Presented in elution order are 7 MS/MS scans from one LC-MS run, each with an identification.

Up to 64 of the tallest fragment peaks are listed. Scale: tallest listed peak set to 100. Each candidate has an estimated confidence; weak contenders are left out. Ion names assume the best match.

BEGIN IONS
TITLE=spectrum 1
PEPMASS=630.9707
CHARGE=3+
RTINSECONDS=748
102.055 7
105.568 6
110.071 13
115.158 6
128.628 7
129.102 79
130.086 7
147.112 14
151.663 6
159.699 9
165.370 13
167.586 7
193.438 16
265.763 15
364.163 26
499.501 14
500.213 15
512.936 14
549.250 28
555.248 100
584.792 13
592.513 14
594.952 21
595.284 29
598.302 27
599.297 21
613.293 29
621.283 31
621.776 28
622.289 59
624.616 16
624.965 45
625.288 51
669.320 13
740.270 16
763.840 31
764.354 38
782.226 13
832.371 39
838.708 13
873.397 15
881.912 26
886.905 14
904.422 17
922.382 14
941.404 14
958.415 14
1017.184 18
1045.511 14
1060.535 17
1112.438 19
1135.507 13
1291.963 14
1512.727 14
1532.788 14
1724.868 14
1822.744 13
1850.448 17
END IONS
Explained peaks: {"y_1": 147.112, "y_3": 364.163, "y_6": 740.270, "y_9": 1112.438, "y_13(2+)": 763.840, "y_14(2+)": 832.371, "y_14(3+)": 555.248, "y_15(2+)": 881.912, "y_1-18": 129.102, "y_1-17": 130.086, "y_15-17(2+)": 873.397, "p-18(3+)": 624.965, "p-17(3+)": 625.288, "immonium H": 110.071}
Candidate sequences:
  KVHTGQKPFQC[+57.0215]TDC[+57.0215]GK, probability 90%

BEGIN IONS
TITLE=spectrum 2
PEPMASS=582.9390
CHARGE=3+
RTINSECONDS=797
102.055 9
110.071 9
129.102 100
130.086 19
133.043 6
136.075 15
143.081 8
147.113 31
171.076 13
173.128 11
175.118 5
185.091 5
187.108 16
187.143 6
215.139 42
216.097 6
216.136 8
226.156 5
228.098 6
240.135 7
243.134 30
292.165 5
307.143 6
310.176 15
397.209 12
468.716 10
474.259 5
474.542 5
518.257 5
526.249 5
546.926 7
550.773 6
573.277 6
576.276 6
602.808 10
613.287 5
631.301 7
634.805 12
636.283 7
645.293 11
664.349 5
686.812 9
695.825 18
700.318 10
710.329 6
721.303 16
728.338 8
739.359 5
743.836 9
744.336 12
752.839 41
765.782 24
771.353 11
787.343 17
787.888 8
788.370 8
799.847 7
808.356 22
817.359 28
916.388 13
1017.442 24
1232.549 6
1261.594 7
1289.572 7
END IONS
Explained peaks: {"y_1": 147.113, "y_2": 310.176, "y_3": 397.209, "y_4": 526.249, "y_5": 613.287, "y_5(2+)": 307.143, "y_6": 700.318, "y_7": 787.343, "y_8": 916.388, "y_9": 1017.442, "y_10(2+)": 573.277, "y_11": 1232.549, "y_12": 1289.572, "y_12(2+)": 645.293, "y_13(2+)": 695.825, "y_14(2+)": 752.839, "y_15(2+)": 817.359, "b_2": 243.134, "y_1-18": 129.102, "y_1-17": 130.086, "y_2-18": 292.165, "y_12-18(2+)": 636.283, "y_13-18(2+)": 686.812, "y_14-18(2+)": 743.836, "y_14-17(2+)": 744.336, "y_15-18(2+)": 808.356, "b_14-18(2+)": 710.329, "a_2": 215.139, "internal-NT": 216.097, "immonium E": 102.055, "immonium Y": 136.075}
Candidate sequences:
  IENTGSKTESSSESYK, probability 99%

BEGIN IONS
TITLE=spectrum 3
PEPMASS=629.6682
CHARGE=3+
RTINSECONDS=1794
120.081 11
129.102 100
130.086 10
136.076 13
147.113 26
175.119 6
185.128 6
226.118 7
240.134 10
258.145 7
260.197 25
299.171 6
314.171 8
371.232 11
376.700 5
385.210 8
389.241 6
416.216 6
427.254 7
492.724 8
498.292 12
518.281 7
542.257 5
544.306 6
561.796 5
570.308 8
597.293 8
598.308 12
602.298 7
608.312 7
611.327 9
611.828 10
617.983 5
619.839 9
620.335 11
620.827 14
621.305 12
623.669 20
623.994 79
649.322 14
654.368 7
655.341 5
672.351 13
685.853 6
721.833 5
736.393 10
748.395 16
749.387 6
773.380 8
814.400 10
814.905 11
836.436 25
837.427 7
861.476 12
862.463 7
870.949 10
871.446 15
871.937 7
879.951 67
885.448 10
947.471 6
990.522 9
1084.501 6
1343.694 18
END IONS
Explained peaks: {"y_1": 147.113, "y_2": 260.197, "y_3": 389.241, "y_4": 518.281, "y_5": 649.322, "y_6": 748.395, "y_7": 861.476, "y_8": 990.522, "y_11": 1343.694, "y_11(2+)": 672.351, "y_12(2+)": 736.393, "y_14(2+)": 836.436, "y_15(2+)": 879.951, "b_4": 416.216, "b_5": 544.306, "b_7(2+)": 385.210, "b_10(2+)": 570.308, "b_11(2+)": 619.839, "b_14(2+)": 814.400, "b_15(2+)": 870.949, "y_1-18": 129.102, "y_1-17": 130.086, "y_3-18": 371.232, "y_15-17(2+)": 871.446, "b_7-17(2+)": 376.700, "b_10-17(2+)": 561.796, "b_11-17(2+)": 611.327, "p-18(3+)": 623.669, "p-17(3+)": 623.994, "internal-PQ": 226.118, "internal-EK-18": 240.134, "internal-EK": 258.145, "b_11-17(2+)+i": 611.828, "b_11(2+)+i": 620.335, "b_14(2+)+i": 814.905}
Candidate sequences:
  KSAEKPQQELVMEELK, probability 99%

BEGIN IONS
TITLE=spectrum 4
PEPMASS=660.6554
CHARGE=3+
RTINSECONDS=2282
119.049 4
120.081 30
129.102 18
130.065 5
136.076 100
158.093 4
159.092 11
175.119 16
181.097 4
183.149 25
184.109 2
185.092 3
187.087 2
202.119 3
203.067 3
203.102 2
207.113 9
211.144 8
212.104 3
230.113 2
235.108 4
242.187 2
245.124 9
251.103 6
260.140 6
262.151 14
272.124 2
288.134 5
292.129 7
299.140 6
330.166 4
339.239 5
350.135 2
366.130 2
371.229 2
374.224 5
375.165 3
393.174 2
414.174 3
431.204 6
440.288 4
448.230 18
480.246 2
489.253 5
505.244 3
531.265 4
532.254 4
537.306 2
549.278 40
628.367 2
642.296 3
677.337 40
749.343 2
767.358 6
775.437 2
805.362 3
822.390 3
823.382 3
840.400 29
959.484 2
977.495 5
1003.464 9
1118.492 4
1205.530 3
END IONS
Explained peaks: {"y_1": 175.119, "y_2": 262.151, "y_3": 448.230, "y_4": 549.278, "y_5": 677.337, "y_6": 840.400, "y_7": 1003.464, "y_8": 1118.492, "y_9": 1205.530, "b_2": 211.144, "b_3": 339.239, "b_4": 440.288, "b_6": 628.367, "b_7": 775.437, "b_9": 977.495, "b_9(2+)": 489.253, "y_1-17": 158.093, "y_2-17": 245.124, "y_3-17": 431.204, "y_4-18": 531.265, "y_4-17": 532.254, "y_5-18(2+)": 330.166, "y_6-18": 822.390, "b_9-18": 959.484, "b_9-18(2+)": 480.246, "a_2": 183.149, "internal-TT-18": 185.092, "internal-QT-28": 202.119, "internal-SD": 203.067, "internal-TT": 203.102, "internal-SF-28": 207.113, "internal-QT-18": 212.104, "internal-QT": 230.113, "internal-SF": 235.108, "internal-IK": 242.187, "internal-TW-28": 260.140, "internal-TW": 288.134, "internal-YQ": 292.129, "internal-FSD": 350.135, "internal-SDY": 366.130, "internal-TWS": 375.165, "internal-YQT": 393.174, "immonium F": 120.081, "immonium Y": 136.076, "immonium W": 159.092}
Candidate sequences:
  PIKTTSFSDYYQTWSR, probability 99%

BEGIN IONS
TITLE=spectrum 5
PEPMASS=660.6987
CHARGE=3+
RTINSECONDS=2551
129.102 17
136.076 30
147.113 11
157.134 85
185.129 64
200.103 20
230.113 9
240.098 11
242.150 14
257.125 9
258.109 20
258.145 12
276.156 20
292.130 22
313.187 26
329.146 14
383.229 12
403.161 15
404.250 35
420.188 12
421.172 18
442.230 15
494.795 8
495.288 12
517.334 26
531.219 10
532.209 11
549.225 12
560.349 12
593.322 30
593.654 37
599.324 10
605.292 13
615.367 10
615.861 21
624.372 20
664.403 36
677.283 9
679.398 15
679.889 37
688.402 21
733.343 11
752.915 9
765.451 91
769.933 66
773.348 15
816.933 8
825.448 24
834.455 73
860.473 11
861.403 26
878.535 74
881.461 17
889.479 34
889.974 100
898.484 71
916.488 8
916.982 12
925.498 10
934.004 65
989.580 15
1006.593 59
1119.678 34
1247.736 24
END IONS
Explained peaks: {"y_1": 147.113, "y_2": 276.156, "y_3": 404.250, "y_4": 517.334, "y_5": 664.403, "y_6": 765.451, "y_6(2+)": 383.229, "y_7": 878.535, "y_8": 1006.593, "y_9": 1119.678, "y_10": 1247.736, "y_10(2+)": 624.372, "y_11(2+)": 688.402, "y_12(2+)": 769.933, "y_13(2+)": 834.455, "y_14(2+)": 898.484, "y_14(3+)": 599.324, "y_15(2+)": 934.004, "b_2": 185.129, "b_3": 313.187, "b_4": 442.230, "b_5": 605.292, "b_7": 861.403, "y_1-18": 129.102, "y_2-18": 258.145, "y_8-18(2+)": 494.795, "y_8-17(2+)": 495.288, "y_10-18(2+)": 615.367, "y_10-17(2+)": 615.861, "y_11-18(2+)": 679.398, "y_11-17(2+)": 679.889, "y_13-18(2+)": 825.448, "y_14-18(2+)": 889.479, "y_14-17(2+)": 889.974, "a_2": 157.134, "internal-AQ": 200.103, "internal-QE-28": 230.113, "internal-QE-18": 240.098, "internal-QL": 242.150, "internal-QQ": 257.125, "internal-QE": 258.109, "internal-YQ": 292.130, "internal-AQE": 329.146, "internal-QEY-18": 403.161, "internal-YQQ": 420.188, "internal-QEY": 421.172, "immonium Y": 136.076}
Candidate sequences:
  LAQEYQQLQITFLKEK, probability 99%

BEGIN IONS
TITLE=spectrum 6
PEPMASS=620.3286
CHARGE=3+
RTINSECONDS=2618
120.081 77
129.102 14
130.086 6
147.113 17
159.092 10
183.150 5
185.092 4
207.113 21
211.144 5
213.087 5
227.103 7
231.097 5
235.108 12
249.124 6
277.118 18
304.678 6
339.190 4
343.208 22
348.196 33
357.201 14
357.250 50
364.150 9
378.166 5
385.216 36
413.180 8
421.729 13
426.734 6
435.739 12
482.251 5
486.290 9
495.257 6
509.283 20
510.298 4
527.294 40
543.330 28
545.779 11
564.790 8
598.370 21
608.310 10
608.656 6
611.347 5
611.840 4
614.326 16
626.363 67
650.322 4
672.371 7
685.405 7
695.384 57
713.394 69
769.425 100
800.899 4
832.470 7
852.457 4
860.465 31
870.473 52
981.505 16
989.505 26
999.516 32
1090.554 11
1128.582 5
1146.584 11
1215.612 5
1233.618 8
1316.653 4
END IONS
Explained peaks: {"y_1": 147.113, "y_3": 357.250, "y_4": 543.330, "y_5": 672.371, "y_6": 769.425, "y_6(2+)": 385.216, "y_7": 870.473, "y_7(2+)": 435.739, "y_8": 999.516, "y_9": 1146.584, "y_10": 1233.618, "b_3": 343.208, "b_5": 527.294, "b_6": 626.363, "b_7": 713.394, "b_7(2+)": 357.201, "b_8": 860.465, "b_9": 989.505, "b_9(2+)": 495.257, "b_10": 1090.554, "b_10(2+)": 545.779, "b_12": 1316.653, "y_1-18": 129.102, "y_1-17": 130.086, "y_7-18": 852.457, "y_7-18(2+)": 426.734, "y_8-18": 981.505, "y_9-18": 1128.582, "y_9-18(2+)": 564.790, "y_10-18": 1215.612, "y_10-18(2+)": 608.310, "b_5-18": 509.283, "b_6-18(2+)": 304.678, "b_7-18": 695.384, "b_7-18(2+)": 348.196, "b_8-18(2+)": 421.729, "a_6": 598.370, "a_8": 832.470, "p-18(3+)": 614.326, "internal-PI-28": 183.150, "internal-PS": 185.092, "internal-SF-28": 207.113, "internal-PI": 211.144, "internal-ET-18": 213.087, "internal-PE": 227.103, "internal-ET": 231.097, "internal-SF": 235.108, "internal-FE-28": 249.124, "internal-FE": 277.118, "internal-SFE": 364.150, "internal-FET": 378.166, "internal-PEW": 413.180, "immonium F": 120.081, "immonium W": 159.092}
Candidate sequences:
  RSVPSVSFETPEWPIK, probability 99%

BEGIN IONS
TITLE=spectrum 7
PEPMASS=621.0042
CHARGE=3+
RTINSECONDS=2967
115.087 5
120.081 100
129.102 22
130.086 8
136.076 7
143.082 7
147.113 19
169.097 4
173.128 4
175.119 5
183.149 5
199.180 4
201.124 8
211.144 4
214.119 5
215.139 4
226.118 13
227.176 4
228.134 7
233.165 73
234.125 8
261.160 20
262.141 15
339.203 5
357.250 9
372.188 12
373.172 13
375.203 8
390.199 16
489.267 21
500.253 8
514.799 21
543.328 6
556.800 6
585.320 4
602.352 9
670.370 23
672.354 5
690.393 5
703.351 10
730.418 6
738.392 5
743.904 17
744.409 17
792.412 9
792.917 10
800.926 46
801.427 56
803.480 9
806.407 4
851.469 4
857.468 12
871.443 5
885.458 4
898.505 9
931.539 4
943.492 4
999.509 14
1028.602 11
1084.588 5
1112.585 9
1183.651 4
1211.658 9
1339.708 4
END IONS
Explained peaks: {"y_1": 147.113, "y_2": 262.141, "y_3": 390.199, "y_4": 489.267, "y_5": 602.352, "y_8": 898.505, "y_10(2+)": 585.320, "y_12(2+)": 670.370, "y_13(2+)": 743.904, "y_14(2+)": 800.926, "y_15(2+)": 857.468, "b_2": 261.160, "b_3": 375.203, "y_1-18": 129.102, "y_1-17": 130.086, "y_3-18": 372.188, "y_3-17": 373.172, "y_14-17(2+)": 792.412, "a_2": 233.165, "internal-PA": 169.097, "internal-LN": 228.134, "immonium F": 120.081, "y_13(2+)+i": 744.409, "y_14-17(2+)+i": 792.917, "y_14(2+)+i": 801.427}
Candidate sequences:
  FLNFGIRDPAQIVQDK, probability 99%

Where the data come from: Recorded for this sample: run type: standard. MS2 fragmentation method: HCD. Source: synthetic peptides.